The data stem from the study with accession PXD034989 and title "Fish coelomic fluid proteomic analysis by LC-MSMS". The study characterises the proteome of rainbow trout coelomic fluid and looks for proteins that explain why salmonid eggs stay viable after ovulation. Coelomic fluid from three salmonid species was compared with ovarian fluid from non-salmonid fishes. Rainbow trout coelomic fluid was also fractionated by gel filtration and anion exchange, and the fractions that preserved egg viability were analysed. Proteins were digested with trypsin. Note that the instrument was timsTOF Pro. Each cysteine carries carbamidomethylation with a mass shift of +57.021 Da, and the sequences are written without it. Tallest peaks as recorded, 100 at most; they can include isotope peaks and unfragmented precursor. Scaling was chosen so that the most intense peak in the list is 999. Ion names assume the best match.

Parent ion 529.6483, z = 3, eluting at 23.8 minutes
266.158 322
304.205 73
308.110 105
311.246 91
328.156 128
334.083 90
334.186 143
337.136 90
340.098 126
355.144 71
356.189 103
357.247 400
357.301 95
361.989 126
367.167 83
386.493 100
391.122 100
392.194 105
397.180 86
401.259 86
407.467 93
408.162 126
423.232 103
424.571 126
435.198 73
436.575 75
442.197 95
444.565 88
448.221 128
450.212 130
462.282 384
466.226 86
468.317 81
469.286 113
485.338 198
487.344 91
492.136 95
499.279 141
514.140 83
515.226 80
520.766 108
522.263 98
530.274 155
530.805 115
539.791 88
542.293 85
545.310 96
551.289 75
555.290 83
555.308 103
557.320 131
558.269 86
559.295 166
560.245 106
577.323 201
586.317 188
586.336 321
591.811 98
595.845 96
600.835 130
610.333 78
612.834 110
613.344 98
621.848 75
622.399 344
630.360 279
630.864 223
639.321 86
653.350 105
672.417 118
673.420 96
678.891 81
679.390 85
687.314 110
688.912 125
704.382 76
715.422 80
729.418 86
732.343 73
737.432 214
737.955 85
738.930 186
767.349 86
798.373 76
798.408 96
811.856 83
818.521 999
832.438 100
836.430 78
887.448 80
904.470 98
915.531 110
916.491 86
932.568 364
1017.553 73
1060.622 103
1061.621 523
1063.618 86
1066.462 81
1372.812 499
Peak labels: 357.25 y3, 485.34 y4, 622.40 y5, 818.52 y7, 932.57 y8, 1060.62 y9, 630.36 y11++, 1372.81 y12, 737.43 y13++, 468.32 y4-NH3, 915.53 y8-NH3, 586.34 y10-NH3++, 621.85 y11-NH3++, 334.19 int(PVH), 462.28 int(PVHK), 672.42 int(PVHKPI), 630.86 y11++ isotope, 673.42 int(PVHKPI) isotope
Sequence: ITLAQQNPVHKPIK 99%
Mods: none
Residues whose order the peaks leave open: A4-Q5, P8-V9, P12-K14